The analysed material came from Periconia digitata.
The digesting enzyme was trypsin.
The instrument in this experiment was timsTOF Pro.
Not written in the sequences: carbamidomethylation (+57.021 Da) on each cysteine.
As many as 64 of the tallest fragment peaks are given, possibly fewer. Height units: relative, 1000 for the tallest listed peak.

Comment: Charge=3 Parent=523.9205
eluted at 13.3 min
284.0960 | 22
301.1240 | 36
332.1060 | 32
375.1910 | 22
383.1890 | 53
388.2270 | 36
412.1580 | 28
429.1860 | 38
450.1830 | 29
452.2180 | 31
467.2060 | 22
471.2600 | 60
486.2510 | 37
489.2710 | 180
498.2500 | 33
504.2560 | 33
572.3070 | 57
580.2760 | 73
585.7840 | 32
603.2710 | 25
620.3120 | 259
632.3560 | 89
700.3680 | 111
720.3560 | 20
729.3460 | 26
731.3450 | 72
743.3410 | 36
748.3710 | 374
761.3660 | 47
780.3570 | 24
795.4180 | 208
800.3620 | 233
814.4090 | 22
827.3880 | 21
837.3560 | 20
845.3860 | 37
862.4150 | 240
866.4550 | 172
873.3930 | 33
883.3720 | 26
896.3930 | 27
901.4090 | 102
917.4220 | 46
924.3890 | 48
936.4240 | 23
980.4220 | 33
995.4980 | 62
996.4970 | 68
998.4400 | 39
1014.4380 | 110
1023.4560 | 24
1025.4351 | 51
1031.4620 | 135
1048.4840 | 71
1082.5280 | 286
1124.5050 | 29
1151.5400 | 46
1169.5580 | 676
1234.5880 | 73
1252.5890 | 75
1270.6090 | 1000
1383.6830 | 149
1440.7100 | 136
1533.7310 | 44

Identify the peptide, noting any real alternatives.
EGITSSEAYKEEVK, 99%

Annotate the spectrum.
383.1890: b4-H2O; 486.2510: y4-H2O; 498.2500: y8²⁺; 632.3560: y5; 795.4180: y6; 866.4550: y7; 995.4980: y8; 996.4970: y8 M+1; 1048.4840: b10-H2O; 1082.5280: y9; 1151.5400: y10-H2O; 1169.5580: y10; 1252.5890: y11-H2O; 1270.6090: y11; 1383.6830: y12; 1440.7100: y13
Likely interfering peptide: WNQMTVNR [z=2] - 388.2270: y3; 429.1860: b3; 489.2710: y4; 620.3120: y5; 748.3710: y6; 862.4150: y7